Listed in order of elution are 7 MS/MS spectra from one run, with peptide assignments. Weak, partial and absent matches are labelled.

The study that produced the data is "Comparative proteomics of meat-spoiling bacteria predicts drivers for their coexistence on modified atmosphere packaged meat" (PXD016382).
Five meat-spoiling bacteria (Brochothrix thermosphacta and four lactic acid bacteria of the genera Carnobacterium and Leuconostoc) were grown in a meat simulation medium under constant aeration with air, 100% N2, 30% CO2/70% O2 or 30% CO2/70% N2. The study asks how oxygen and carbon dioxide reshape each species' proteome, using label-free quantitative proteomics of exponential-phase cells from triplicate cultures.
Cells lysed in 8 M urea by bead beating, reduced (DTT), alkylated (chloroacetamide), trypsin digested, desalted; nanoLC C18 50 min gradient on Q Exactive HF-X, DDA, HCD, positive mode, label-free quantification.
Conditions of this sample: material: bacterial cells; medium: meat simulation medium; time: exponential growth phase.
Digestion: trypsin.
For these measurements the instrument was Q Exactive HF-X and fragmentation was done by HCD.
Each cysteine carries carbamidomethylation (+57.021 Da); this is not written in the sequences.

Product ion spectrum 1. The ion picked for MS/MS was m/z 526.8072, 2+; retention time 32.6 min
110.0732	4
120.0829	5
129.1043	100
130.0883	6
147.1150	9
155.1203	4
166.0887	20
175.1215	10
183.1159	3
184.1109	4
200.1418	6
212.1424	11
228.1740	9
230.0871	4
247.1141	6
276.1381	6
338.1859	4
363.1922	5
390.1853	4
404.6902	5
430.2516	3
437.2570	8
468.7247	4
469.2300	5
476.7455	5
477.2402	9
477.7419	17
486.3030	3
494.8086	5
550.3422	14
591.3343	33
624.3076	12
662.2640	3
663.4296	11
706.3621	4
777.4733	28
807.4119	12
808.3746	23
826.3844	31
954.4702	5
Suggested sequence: M[Oxidation]KNIIVYR (very high)
Error: +14.2 ppm; Matched intensity: 22%; Bonds covered: 6 of 7
What each peak is: 175.1215 = y1 | 212.1424 = b2-CH4SO | 276.1381 = b2 | 338.1859 = y2 | 390.1853 = b3 | 437.2570 = y3 | 494.8086 = precursor-CH4SO^2 | 550.3422 = y4 | 663.4296 = y5 | 777.4733 = y6

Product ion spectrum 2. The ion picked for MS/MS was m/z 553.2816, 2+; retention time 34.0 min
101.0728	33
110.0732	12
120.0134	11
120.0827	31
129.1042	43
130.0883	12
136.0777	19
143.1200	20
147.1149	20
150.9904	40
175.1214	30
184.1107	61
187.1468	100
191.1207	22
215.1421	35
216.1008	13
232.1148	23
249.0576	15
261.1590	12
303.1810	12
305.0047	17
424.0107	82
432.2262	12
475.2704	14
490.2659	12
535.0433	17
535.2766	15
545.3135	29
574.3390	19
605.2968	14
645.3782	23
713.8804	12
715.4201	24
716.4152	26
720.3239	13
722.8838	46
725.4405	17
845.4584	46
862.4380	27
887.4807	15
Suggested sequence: NEM[Oxidation]GILEQR (high)
Error: +22.9 ppm; Matched intensity: 15%; Bonds covered: 5 of 8
What each peak is: 101.0728 = Q immonium | 175.1214 = y1 | 216.1008 = a2 | 303.1810 = y2 | 432.2262 = y3 | 545.3135 = y4 | 715.4201 = y6

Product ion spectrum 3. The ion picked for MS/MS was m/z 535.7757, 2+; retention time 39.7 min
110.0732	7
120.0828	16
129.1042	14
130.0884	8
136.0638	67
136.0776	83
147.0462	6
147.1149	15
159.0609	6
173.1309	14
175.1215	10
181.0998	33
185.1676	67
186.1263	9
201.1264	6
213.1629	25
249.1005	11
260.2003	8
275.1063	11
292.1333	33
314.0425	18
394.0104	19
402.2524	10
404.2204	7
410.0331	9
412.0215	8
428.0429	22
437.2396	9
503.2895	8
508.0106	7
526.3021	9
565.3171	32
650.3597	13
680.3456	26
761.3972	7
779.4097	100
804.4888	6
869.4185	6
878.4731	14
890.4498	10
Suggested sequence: YQVDYGIGR (very high)
Error: +16.4 ppm; Matched intensity: 41%; Bonds covered: 5 of 8
What each peak is: 136.0776 = Y immonium | 175.1215 = y1 | 275.1063 = b2-NH3 | 292.1333 = b2 | 402.2524 = y4 | 565.3171 = y5 | 680.3456 = y6 | 761.3972 = y7-H2O | 779.4097 = y7 | 890.4498 = y8-NH3

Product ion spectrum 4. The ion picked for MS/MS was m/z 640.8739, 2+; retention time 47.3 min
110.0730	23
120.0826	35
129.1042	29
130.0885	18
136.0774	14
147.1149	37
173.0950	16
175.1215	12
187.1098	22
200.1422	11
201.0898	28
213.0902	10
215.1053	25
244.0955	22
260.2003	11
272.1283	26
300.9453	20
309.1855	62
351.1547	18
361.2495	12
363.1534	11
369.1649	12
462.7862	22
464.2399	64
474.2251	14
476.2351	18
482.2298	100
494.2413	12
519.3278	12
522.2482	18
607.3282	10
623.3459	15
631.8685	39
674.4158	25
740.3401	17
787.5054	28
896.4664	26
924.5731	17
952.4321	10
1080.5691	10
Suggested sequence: ENLHLALETLK (very high)
Error: +15.3 ppm; Matched intensity: 34%; Bonds covered: 7 of 10
What each peak is: 110.0730 = H immonium | 129.1042 = y1-H2O | 130.0885 = y1-NH3 | 147.1149 = y1 | 244.0955 = b2 | 260.2003 = y2 | 361.2495 = y3 | 462.7862 = y8^2 | 476.2351 = b4-H2O | 494.2413 = b4 | 519.3278 = y9^2 | 607.3282 = b5 | 631.8685 = precursor-H2O^2 | 674.4158 = y6 | 787.5054 = y7

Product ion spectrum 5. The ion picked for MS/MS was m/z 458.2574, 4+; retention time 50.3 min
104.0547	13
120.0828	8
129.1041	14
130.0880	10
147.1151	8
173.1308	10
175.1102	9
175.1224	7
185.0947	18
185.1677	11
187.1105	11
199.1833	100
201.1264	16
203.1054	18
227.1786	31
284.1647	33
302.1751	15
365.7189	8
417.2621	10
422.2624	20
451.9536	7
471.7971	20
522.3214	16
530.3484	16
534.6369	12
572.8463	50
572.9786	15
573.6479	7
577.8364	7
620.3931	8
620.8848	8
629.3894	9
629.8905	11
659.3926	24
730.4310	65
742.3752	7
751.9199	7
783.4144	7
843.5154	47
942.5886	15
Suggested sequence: LDVLREELSELKEEK (high)
Error: +12.2 ppm; Matched intensity: 14%; Bonds covered: 5 of 14
What each peak is: 129.1041 = y1-H2O | 130.0880 = y1-NH3 | 147.1151 = y1 | 201.1264 = a2 | 203.1054 = y3^2 | 534.6369 = y13^3 | 572.9786 = y14^3 | 751.9199 = y12^2
Likely also present: LLTTVIAEINKR, 3+, precursor 457.62. Ions: 175.1224 = y1 | 227.1786 = b2 | 417.2621 = y3 | 530.3484 = y4 | 659.3926 = y5 | 730.4310 = y6 | 843.5154 = y7 | 942.5886 = y8

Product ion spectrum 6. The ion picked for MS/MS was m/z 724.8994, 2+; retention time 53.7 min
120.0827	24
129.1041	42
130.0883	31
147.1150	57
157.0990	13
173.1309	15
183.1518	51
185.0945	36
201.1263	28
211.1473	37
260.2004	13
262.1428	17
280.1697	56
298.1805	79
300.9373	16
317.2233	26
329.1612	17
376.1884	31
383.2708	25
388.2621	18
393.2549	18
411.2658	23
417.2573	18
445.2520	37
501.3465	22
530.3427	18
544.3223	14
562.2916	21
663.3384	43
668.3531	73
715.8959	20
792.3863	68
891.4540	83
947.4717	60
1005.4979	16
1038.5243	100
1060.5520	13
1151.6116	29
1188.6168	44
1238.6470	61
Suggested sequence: LPSLFVETSVNDK (very high)
Error: +19.6 ppm; Matched intensity: 80%; Bonds covered: 11 of 12
What each peak is: 120.0827 = F immonium | 129.1041 = y1-H2O | 130.0883 = y1-NH3 | 147.1150 = y1 | 157.0990 = int(PS-CO) | 173.1309 = int(SL-CO) | 183.1518 = a2 | 185.0945 = int(PS) | 201.1263 = int(SL) | 211.1473 = b2 | 262.1428 = y2 | 280.1697 = b3-H2O | 298.1805 = b3 | 376.1884 = y3 | 383.2708 = a4 | 393.2549 = b4-H2O | 411.2658 = b4 | 445.2520 = int(PSLF) | 544.3223 = int(PSLFV) | 562.2916 = y5 | 663.3384 = y6 | 668.3531 = y12^2 | 715.8959 = precursor-H2O^2 | 792.3863 = y7 | 891.4540 = y8 | 1038.5243 = y9 | 1151.6116 = y10 | 1238.6470 = y11
Likely also present: RGDVLGSFDIAGIK, 2+, precursor 724.41. Ions: 260.2004 = y2 | 317.2233 = y3 | 329.1612 = b3 | 388.2621 = y4 | 501.3465 = y5 | 947.4717 = b9 | 1060.5520 = b10 | 1188.6168 = b12

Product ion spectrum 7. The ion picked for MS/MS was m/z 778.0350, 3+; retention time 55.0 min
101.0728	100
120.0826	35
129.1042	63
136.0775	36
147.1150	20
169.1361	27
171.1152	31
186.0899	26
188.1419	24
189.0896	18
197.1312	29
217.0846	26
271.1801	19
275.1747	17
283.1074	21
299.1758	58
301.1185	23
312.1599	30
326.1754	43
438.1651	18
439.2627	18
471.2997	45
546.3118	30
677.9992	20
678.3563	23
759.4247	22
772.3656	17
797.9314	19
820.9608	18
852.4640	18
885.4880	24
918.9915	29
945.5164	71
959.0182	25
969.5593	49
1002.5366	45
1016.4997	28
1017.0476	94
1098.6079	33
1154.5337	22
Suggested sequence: QGDPGATQFYLSMEDELM[Oxidation]KR (very low); QGDPGATQFYLSM[Oxidation]EDELMKR (very low)
What each peak is (top candidate): 101.0728 = a1 | 120.0826 = F immonium | 136.0775 = Y immonium | 186.0899 = b2 | 283.1074 = b3-H2O | 301.1185 = b3 | 438.1651 = b5-NH3 | 546.3118 = y4-NH3 | 1154.5337 = y9